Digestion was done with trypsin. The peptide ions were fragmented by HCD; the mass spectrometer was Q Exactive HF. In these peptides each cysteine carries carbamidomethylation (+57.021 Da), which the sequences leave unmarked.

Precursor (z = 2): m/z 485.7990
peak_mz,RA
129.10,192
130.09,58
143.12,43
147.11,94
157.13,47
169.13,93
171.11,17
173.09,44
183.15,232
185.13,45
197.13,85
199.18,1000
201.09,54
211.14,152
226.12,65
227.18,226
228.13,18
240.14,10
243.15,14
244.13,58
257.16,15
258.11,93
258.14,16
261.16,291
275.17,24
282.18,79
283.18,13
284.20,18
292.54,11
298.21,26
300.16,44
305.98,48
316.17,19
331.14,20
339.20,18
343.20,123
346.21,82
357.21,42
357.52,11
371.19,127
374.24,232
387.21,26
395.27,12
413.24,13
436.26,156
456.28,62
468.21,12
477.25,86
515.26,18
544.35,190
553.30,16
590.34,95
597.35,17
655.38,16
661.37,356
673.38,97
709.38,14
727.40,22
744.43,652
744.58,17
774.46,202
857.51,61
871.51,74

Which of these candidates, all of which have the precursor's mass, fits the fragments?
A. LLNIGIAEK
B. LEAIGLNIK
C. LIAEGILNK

Chosen: C (LIAEGILNK). Match counts for b and y ions: 4 for A, 5 for B and 9 for C.

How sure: confident, 99%
Peak identities: y1 +K = 147.11, y2 +N = 261.16, y3 +L = 374.24, y5 +GI = 544.35, y6 +E = 673.38, y7 +A = 744.43, y8 +I = 857.51, b2 +LI = 227.18, b3 +A = 298.21, y1-H2O = 129.10, y1-NH3 = 130.09, y2-H2O = 243.15, y2-NH3 = 244.13, y3-NH3 = 357.21, y6-H2O = 655.38, y7-NH3 = 727.40, a2 = 199.18, internal GI-CO = 143.12, internal IA-CO = 157.13, internal GI = 171.11, internal AE-CO = 173.09, internal IA = 185.13, internal AE = 201.09, internal LN = 228.13, internal AEG = 258.11, internal GIL = 284.20, internal EGI = 300.16, internal IAEG = 371.19, internal EGIL = 413.24
Apparently also in the isolation window: VPLAIMAQK/2 at m/z 485.79, with b2 = 197.13, y2 = 275.17, y3 = 346.21, y4 = 477.25, y5 = 590.34, y6 = 661.37, y7 = 774.46, y8 = 871.51